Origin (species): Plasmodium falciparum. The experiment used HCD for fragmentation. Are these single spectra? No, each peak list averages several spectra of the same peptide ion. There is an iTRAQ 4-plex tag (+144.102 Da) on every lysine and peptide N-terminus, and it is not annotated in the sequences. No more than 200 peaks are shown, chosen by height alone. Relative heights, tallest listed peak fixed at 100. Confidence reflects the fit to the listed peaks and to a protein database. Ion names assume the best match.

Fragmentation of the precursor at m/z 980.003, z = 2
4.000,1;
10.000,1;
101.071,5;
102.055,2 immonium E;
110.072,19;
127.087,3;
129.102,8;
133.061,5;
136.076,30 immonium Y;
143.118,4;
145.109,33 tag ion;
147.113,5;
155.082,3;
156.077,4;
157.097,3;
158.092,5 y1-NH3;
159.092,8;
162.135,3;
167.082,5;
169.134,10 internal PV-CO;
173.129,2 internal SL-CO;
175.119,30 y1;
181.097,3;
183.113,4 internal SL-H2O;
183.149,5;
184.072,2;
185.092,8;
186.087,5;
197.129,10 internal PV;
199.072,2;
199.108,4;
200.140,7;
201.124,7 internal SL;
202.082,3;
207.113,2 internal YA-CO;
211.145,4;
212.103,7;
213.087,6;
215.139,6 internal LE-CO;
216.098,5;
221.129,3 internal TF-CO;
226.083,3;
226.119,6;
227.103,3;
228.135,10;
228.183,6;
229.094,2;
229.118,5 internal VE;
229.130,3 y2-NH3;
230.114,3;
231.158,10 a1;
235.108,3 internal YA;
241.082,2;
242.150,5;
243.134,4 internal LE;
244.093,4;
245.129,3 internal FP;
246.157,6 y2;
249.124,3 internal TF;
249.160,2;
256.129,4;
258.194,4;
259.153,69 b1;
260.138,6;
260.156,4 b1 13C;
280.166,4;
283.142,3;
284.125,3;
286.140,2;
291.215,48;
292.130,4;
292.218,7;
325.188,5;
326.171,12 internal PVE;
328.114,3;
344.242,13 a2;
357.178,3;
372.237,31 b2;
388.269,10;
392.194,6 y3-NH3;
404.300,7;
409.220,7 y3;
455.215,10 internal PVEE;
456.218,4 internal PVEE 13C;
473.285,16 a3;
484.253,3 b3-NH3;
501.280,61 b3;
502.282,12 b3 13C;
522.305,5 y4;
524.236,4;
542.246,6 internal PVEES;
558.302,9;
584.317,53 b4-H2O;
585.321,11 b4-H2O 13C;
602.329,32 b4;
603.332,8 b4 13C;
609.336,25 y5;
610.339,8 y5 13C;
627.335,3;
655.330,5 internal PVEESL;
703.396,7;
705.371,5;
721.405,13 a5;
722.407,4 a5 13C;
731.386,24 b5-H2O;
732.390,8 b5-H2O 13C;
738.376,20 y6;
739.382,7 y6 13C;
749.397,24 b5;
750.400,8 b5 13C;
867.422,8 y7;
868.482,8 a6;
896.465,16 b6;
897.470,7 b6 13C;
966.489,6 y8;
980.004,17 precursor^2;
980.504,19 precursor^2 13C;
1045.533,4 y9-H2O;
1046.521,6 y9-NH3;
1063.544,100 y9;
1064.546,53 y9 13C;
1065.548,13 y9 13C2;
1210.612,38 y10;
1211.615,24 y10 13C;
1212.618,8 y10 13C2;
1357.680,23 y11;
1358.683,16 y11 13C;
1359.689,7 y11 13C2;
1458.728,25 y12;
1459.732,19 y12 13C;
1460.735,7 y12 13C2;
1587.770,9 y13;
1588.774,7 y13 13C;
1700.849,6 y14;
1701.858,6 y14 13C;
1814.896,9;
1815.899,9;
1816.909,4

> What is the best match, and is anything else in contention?
NLETFFPVEESLYAR (high, 99%)